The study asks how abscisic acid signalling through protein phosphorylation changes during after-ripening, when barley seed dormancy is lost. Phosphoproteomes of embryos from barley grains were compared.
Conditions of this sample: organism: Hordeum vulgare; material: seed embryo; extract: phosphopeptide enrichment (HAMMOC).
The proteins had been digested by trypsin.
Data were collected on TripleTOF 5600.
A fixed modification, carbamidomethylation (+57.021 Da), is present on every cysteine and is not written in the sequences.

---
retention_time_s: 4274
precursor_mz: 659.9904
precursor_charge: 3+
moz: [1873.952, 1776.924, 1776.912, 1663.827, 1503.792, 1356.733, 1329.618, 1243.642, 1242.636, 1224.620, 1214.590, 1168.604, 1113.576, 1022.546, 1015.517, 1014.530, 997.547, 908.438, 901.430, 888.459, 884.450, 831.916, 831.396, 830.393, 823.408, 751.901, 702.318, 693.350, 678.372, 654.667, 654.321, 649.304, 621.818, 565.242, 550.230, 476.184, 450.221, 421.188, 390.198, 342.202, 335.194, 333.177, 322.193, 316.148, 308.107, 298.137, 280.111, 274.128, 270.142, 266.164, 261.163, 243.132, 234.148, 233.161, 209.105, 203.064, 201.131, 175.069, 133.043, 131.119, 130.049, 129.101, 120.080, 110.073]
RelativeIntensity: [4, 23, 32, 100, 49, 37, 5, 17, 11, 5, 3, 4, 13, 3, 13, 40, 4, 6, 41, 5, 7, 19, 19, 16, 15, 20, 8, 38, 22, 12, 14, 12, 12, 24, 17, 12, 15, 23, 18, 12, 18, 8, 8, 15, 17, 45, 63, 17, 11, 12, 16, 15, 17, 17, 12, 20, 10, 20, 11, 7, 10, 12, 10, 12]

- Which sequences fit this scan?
  DSLCFIEVIAHKDDTSK (secure, 99%)

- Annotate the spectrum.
  internal CF-CO: 280.111
b3-H2O: 298.137
y8: 901.430
y9: 1014.530
y6: 693.350
y5: 565.242
y12++: 678.372
a2: 175.069
y13++: 751.901
b2: 203.064
y14++: 831.916
y3: 335.194
y11 iso1: 1243.642
y2: 234.148
internal CF: 308.107
internal FI: 261.163
y7: 830.393
b3: 316.148
y14-NH3++: 823.408
y4: 450.221
precursor-NH3+++: 654.321
y10: 1113.576
internal IEV: 342.202
internal HK: 266.164
internal AH: 209.105
imm. H: 110.073
y11++: 621.818
b4: 476.184
y11: 1242.636
imm. C(cam): 133.043
imm. F: 120.080
y15++: 888.459
y11-H2O: 1224.620

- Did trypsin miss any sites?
  It contains 1, located after K12.